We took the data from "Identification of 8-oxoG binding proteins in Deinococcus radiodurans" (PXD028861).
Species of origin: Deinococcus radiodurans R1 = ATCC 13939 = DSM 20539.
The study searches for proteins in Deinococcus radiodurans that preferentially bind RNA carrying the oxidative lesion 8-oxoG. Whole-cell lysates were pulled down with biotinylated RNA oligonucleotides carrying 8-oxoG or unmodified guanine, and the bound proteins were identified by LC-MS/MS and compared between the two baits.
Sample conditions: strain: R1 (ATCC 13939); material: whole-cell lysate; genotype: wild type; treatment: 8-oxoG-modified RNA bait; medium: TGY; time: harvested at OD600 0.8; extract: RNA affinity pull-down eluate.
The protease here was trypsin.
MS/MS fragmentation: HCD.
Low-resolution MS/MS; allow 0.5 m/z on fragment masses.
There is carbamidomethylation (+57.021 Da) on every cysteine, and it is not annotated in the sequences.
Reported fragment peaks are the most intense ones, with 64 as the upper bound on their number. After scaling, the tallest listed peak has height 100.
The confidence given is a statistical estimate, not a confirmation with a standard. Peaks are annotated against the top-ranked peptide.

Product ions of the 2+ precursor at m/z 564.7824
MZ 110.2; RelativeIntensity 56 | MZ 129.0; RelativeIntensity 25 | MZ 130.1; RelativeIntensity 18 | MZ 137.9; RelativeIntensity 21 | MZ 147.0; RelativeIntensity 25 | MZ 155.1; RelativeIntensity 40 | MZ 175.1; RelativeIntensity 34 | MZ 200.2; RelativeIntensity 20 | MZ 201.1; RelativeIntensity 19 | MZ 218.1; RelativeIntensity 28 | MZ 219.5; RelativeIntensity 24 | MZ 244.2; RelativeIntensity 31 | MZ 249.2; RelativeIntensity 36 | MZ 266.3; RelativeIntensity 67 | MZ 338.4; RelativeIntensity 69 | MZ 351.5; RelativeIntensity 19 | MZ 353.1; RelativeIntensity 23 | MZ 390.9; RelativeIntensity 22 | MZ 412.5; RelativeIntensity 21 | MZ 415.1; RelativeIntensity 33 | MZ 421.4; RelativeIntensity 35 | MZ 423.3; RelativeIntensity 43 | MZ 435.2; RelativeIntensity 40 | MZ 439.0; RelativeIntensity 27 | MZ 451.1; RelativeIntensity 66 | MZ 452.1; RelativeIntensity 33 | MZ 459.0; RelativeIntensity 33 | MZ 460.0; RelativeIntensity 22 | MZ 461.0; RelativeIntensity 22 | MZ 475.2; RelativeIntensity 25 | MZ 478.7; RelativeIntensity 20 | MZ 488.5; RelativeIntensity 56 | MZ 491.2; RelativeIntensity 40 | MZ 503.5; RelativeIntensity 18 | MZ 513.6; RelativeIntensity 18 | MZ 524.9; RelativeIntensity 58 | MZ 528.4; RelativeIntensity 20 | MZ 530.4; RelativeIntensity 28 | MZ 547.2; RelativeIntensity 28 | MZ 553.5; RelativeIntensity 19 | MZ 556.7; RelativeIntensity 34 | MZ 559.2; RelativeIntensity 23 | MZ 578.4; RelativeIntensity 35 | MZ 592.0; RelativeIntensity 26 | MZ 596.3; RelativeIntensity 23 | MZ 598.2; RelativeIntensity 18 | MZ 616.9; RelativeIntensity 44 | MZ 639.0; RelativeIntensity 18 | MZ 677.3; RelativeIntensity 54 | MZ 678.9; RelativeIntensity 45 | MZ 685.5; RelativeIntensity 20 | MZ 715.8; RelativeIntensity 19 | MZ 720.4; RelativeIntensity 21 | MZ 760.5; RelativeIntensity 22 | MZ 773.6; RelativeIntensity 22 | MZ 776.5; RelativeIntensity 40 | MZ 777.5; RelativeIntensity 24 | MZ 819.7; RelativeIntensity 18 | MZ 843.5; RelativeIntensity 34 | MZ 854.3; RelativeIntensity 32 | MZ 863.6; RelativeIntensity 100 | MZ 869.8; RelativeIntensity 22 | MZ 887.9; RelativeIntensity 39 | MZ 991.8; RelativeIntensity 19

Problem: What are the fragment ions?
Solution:
y1: 175.1
b2-NH3: 249.2
b2: 266.3
b3: 353.1
b4-NH3: 435.2
b5: 553.5
prec-NH3^2: 556.7
y6: 677.3
y7: 776.5
y8: 863.6
y9: 991.8

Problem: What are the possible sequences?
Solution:
- HQSVTAAVCR - 0.99

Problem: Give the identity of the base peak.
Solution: The identity of the m/z 863.6 peak is y8: the last 8 residues (SVTAAVCR), charge 1+.

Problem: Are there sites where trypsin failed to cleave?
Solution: Missed sites: 0.

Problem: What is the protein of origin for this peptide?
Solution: 3-dehydroquinate dehydratase (aroQ, Q9RW91), residues 111 to 120.